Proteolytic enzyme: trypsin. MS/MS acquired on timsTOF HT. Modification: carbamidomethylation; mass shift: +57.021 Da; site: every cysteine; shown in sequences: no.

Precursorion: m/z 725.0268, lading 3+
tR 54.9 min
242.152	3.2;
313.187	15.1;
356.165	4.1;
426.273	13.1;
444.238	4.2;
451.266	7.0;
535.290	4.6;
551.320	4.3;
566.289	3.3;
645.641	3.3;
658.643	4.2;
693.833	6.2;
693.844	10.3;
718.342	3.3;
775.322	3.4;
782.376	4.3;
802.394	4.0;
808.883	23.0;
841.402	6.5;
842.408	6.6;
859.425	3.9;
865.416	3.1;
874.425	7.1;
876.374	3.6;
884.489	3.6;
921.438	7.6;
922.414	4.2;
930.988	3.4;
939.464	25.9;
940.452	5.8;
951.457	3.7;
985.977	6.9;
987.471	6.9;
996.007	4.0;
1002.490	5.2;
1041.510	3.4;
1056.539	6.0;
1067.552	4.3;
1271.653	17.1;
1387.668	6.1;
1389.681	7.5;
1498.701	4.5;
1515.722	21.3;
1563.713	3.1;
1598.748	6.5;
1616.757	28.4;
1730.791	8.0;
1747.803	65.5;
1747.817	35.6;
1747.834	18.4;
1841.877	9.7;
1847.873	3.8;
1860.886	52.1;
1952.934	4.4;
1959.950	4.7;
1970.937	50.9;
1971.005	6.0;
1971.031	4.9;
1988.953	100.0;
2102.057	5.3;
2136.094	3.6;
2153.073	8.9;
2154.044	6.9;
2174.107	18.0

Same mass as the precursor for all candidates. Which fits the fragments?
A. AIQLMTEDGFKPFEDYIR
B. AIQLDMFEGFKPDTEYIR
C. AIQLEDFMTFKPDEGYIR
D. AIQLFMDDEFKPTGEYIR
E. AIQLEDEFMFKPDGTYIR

A: AIQLMTEDGFKPFEDYIR.

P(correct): 99%
Fragment ions: 242.152: int(IQ), 313.187: b3+, 426.273: b4+, 451.266: y3+, 566.289: y4+, 693.833: y11++, 808.883: y13++, 842.408: y6+, 921.438: y7-H2O+, 939.464: y7+, 985.977: y16-H2O++, 1067.552: y8+, 1271.653: y10+, 1498.701: y12-NH3+, 1515.722: y12+, 1598.748: y13-H2O+, 1616.757: y13+, 1730.791: y14-NH3+, 1747.803: y14+, 1860.886: y15+, 1970.937: y16-H2O+, 1988.953: y16+, 2102.057: y17+